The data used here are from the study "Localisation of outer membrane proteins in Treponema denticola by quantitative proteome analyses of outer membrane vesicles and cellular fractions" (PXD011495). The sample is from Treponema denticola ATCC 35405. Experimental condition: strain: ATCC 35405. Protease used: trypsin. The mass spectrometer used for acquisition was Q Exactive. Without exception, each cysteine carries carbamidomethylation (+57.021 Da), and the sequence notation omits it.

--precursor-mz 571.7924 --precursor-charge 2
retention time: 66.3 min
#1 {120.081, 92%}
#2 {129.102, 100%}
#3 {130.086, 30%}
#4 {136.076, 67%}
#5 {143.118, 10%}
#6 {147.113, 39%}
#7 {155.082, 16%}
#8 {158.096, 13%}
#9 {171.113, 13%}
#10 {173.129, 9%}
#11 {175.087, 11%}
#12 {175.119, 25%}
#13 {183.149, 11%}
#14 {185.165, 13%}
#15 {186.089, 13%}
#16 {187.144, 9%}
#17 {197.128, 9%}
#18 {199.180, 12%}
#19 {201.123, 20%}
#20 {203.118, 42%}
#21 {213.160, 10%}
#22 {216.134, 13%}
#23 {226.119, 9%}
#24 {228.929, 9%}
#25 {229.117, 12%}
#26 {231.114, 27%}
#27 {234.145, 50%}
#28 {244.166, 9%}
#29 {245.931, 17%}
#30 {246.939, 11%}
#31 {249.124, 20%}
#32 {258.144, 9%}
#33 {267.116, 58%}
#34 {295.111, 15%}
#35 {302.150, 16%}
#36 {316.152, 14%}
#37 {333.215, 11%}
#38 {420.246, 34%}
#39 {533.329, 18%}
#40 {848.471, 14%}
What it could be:
1. M[Oxidation]FSDIISVSK (secure)
Modifications: oxidation on M1 | Elemental formula: C50H83N11O17S | Calculated mass: 1141.5689 Da | Precursor mass error: +1.2 ppm | Backbone bonds with an ion: 6 of 9 | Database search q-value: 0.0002 | Protein match: TldD/PmbA family protein (TDE_1292, Q73N63)
Marked peaks:
#1 {120.081, 92%} [imm F]
#2 {129.102, 100%} [y1-H2O]
#3 {130.086, 30%} [y1-NH3]
#4 {136.076, 67%} [?]
#5 {143.118, 10%} [?]
#6 {147.113, 39%} [y1]
#7 {155.082, 16%} [?]
#8 {158.096, 13%} [?]
#9 {171.113, 13%} [?]
#10 {173.129, 9%} [int(IS-CO)]
#11 {175.087, 11%} [?]
#12 {175.119, 25%} [?]
#13 {183.149, 11%} [?]
#14 {185.165, 13%} [?]
#15 {186.089, 13%} [?]
#16 {187.144, 9%} [?]
#17 {197.128, 9%} [?]
#18 {199.180, 12%} [?]
#19 {201.123, 20%} [int(IS)]
#20 {203.118, 42%} [?]
#21 {213.160, 10%} [?]
#22 {216.134, 13%} [y2-H2O]
#23 {226.119, 9%} [?]
#24 {228.929, 9%} [?]
#25 {229.117, 12%} [int(DI)]
#26 {231.114, 27%} [b2-CH4SO]
#27 {234.145, 50%} [y2]
#28 {244.166, 9%} [?]
#29 {245.931, 17%} [?]
#30 {246.939, 11%} [?]
#31 {249.124, 20%} [?]
#32 {258.144, 9%} [?]
#33 {267.116, 58%} [a2]
#34 {295.111, 15%} [b2]
#35 {302.150, 16%} [?]
#36 {316.152, 14%} [int(SDI)]
#37 {333.215, 11%} [y3]
#38 {420.246, 34%} [y4]
#39 {533.329, 18%} [y5]
#40 {848.471, 14%} [y8]